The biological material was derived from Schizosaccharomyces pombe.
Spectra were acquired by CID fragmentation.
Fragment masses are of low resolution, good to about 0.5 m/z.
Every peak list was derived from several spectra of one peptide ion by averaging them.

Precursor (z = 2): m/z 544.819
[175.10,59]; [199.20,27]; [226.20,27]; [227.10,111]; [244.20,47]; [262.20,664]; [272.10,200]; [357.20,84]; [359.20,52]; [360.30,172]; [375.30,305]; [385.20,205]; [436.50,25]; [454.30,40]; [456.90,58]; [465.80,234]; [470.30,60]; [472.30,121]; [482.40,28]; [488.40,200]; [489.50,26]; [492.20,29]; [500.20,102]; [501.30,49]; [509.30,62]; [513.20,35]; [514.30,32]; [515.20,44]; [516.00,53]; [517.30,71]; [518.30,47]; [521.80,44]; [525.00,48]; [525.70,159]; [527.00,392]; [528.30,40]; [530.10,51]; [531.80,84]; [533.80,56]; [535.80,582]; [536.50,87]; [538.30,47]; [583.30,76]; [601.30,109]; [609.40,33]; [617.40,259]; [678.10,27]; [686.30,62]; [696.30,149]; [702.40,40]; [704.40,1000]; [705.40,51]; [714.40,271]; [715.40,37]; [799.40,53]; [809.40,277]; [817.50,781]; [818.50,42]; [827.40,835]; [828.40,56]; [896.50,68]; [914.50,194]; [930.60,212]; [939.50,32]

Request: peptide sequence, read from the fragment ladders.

The uncharged mass of the precursor at m/z 544.819 (2+) is 1087.623 Da.

y ions in order from the C-terminus, measured from water plus a proton (19.018):
y1 175.10: +156.08 = R
y2 262.20: +87.10 = S
y3 375.30: +113.10 = L/I
y4 488.40: +113.10 = L/I
y5 617.40: +129.00 = E
y6 704.40: +87.00 = S
y7 817.50: +113.10 = L/I
y8 930.60: +113.10 = L/I
The whole peptide (MH+) lies 158.03 above the last y ion, matching a gap, perhaps A + S, or G + T

b series, read from the N-terminus, starting from a proton (1.007):
b(n) 272.10: +271.09 = a gap, perhaps D + R
b(n) 385.20: +113.10 = L/I
b(n) 472.30: +87.10 = S
b(n) 601.30: +129.00 = E
b(n) 714.40: +113.10 = L/I
b(n) 827.40: +113.00 = L/I
b(n) 914.50: +87.10 = S
From the end of the b ladder to the whole peptide (MH+, less water): 156.12 = R

Combined: {158.03}LLSELLSR. These steps give only the mass of each gap. L = Leu or Ile.

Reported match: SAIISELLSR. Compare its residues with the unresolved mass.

158.03 = SA (calculated 158.069)
Its calculated mass is 1087.624 Da, and the precursor gives 1087.623.

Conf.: 99%
What each peak is:
  175.10 y1
  262.20 y2
  272.10 b3
  357.20 y3-H2O or a4
  375.30 y3
  385.20 b4
  454.30 b5-H2O
  465.80 y8 2+
  470.30 y4-H2O
  472.30 b5
  488.40 y4
  489.50 y4 M+1
  535.80 parent-H2O 2+
  583.30 b6-H2O
  601.30 b6
  617.40 y5
  704.40 y6
  705.40 y6 M+1
  714.40 b7
  715.40 b7 M+1
  809.40 b8-H2O
  817.50 y7
  818.50 y7 M+1
  827.40 b8
  828.40 b8 M+1
  896.50 b9-H2O
  914.50 b9
  930.60 y8